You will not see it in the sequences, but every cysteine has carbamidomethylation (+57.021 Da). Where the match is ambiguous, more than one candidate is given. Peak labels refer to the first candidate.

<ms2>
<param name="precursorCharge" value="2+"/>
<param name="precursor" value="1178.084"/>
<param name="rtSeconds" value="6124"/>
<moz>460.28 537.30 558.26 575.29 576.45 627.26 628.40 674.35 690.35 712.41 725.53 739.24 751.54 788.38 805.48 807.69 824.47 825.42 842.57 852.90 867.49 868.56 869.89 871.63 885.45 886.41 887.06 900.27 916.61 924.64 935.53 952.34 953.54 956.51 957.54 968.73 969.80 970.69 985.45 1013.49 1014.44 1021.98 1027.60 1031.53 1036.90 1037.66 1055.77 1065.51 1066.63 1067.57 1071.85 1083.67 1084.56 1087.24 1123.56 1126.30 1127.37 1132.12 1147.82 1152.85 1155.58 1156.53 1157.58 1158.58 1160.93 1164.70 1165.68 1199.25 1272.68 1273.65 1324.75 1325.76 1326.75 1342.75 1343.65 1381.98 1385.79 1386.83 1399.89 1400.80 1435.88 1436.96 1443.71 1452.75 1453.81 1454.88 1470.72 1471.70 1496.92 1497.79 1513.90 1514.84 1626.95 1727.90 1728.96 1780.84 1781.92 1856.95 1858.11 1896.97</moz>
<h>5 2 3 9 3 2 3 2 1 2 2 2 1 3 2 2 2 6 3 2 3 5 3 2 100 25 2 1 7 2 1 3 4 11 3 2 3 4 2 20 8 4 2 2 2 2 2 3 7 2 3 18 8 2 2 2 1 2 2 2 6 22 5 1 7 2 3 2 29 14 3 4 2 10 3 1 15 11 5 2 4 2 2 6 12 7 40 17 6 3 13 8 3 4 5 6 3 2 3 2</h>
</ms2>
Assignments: 885.45 [y(8)], 1470.72 [b(14)], 1272.68 [y(12)], 886.41 [y(8) M+1], 1156.53 [y(11)-NH3], 1013.49 [y(10)], 1083.67 [b(10)], 1471.70 [b(14) M+1], 1385.79 [y(13)], 1273.65 [y(12) M+1], 1513.90 [y(14)], 1453.81 [b(14)-NH3], 956.51 [y(9)], 1386.83 [y(13) M+1], 1342.75 [b(12)], 575.29 [y(5)], 1514.84 [y(14) M+1], 1014.44 [y(10) M+1], 1084.56 [b(10) M+1], 1454.88 [b(14)-NH3 M+1], 1066.63 [b(10)-NH3], 1780.84 [b(17)], 825.42 [b(8)-NH3], 1452.75 [b(14)-H2O], 1155.58 [y(11)-H2O], 460.28 [y(4)], 1157.58 [y(11)-NH3 M+1], 1728.96 [y(16) M+1], 868.56 [y(8)-NH3], 1399.89 [b(13)], 1727.90 [y(16)], 970.69 [b(9)], 953.54 [b(9)-NH3], 1325.76 [b(12)-NH3], 1021.98 [y(19)(2+)], 1324.75 [b(12)-H2O], 1065.51 [b(10)-H2O], 957.54 [y(9) M+1], 576.45 [y(5) M+1], 628.40 [b(6)], 1626.95 [y(15)], 842.57 [b(8)], 867.49 [y(8)-H2O], 1781.92 [b(17) M+1], 1165.68 [b(11)-NH3], 558.26 [y(5)-NH3], 788.38 [y(7)], 1343.65 [b(12) M+1], 1326.75 [b(12)-NH3 M+1], 1164.70 [b(11)-H2O], 824.47 [b(8)-H2O], 712.41 [b(7)-NH3], 1067.57 [b(10)-NH3 M+1], 674.35 [y(6)], 1400.80 [b(13) M+1]
Match: VNVGEETLQIVCGAPNVDQGQK - 99%
Modified residues: only the fixed ones | Elemental formula: C98H163N29O36S | Calculated monoisotopic mass: 2354.1536 Da | Explained intensity: 84% | Backbone bonds with an ion: 13 of 21 | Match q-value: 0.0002 | From protein: Putative tRNA-binding protein YtpR (ytpR, O34943) | Protein positions: 118-139 | Species: Bacillus subtilis | Precursor neutral mass: 2354.153 Da

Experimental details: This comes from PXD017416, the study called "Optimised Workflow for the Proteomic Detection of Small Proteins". In terms of species, the sample is from Bacillus subtilis subsp. subtilis str. 168. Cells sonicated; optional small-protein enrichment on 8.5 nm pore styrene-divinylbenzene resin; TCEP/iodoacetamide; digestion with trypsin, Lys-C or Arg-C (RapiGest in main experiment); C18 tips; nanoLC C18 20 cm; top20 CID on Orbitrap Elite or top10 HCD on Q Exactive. Digestion protease: trypsin. Frag. method: CID. MS2 resolution: low (0.5 m/z tolerance).